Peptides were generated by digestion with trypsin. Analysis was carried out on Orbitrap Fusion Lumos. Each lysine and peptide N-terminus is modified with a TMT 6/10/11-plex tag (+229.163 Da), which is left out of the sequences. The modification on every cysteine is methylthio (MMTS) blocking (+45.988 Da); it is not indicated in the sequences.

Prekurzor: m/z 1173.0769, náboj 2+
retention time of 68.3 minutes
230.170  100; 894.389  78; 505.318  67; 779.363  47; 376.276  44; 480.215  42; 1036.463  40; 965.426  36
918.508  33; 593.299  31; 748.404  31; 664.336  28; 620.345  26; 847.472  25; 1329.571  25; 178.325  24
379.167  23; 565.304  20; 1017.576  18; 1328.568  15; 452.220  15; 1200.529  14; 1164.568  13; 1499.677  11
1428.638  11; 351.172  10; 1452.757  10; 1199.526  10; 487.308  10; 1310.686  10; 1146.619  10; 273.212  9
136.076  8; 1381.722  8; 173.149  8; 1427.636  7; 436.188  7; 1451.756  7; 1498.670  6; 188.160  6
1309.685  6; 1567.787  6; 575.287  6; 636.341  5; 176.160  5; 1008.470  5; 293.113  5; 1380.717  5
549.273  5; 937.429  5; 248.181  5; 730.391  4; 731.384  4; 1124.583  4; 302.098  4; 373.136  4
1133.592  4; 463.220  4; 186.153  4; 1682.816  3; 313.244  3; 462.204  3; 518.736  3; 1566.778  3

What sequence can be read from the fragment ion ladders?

Precursor m/z 1173.0769, charge 2+, neutral mass 2344.139 Da.

Stepping through the y ions from the C-terminus, beginning from water plus a proton (19.018):
y1 376.276: +357.258 = K(+229.16)
y2 505.318: +129.042 = E
y3 620.345: +115.027 = D
y4 748.404: +128.059 = Q
y5 847.472: +99.068 = V
y6 918.508: +71.036 = A
y7 1017.576: +99.068 = V
y8 1146.619: +129.043 = E
y9 1309.685: +163.066 = Y
y10 1380.717: +71.032 = A
y11 1451.756: +71.039 = A
y12 1566.778: +115.022 = D
Last y ion to whole peptide (MH+): 778.37 = an unresolved gap

Reading from the N-terminal end, the b series starts at a proton (1.007):
b1 379.167: +378.160 = C(+45.99) with the terminal +229.16
b2 480.215: +101.048 = T
b3 593.299: +113.084 = L/I
b4 664.336: +71.037 = A
b5 779.363: +115.027 = D
b6 894.389: +115.026 = D
b7 965.426: +71.037 = A
b8 1036.463: +71.037 = A
b9 1199.526: +163.063 = Y
b10 1328.568: +129.042 = E
b11 1427.636: +99.068 = V
b12 1498.670: +71.034 = A

The assignment is CTLADDAAYEVAVQDEK, and calculation gives its mass as 2344.133 Da. Caveat: nothing in these steps tells L from I.

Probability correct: 99%
Peak assignments: 376.276 [y1]; 505.318 [y2]; 620.345 [y3]; 748.404 [y4]; 847.472 [y5]; 918.508 [y6]; 1017.576 [y7]; 1146.619 [y8]; 1309.685 [y9]; 1380.717 [y10]; 1451.756 [y11]; 1566.778 [y12]; 379.167 [b1]; 480.215 [b2]; 593.299 [b3]; 664.336 [b4]; 779.363 [b5]; 894.389 [b6]; 965.426 [b7]; 1036.463 [b8]; 1199.526 [b9]; 1328.568 [b10]; 1427.636 [b11]; 1498.670 [b12]; 487.308 [y2-H2O]; 730.391 [y4-H2O]; 731.384 [y4-NH3]; 462.204 [b2-H2O]; 575.287 [b3-H2O]; 351.172 [a1]; 452.220 [a2]; 565.304 [a3]; 636.341 [a4]; 937.429 [a7]; 1008.470 [a8]; 1164.568 [precursor-NH3 2+]; 293.113 [int YE]; 302.098 [int ADD]; 373.136 [int QDE]; 463.220 [int AYEV]; 136.076 [immonium Y]; 230.170 [whole tag]; 1200.529 [b9 iso1]; 1381.722 [y10 iso1]; 1428.638 [b11 iso1]; 1452.757 [y11 iso1]; 1499.677 [b12 iso1]; 1567.787 [y12 iso1]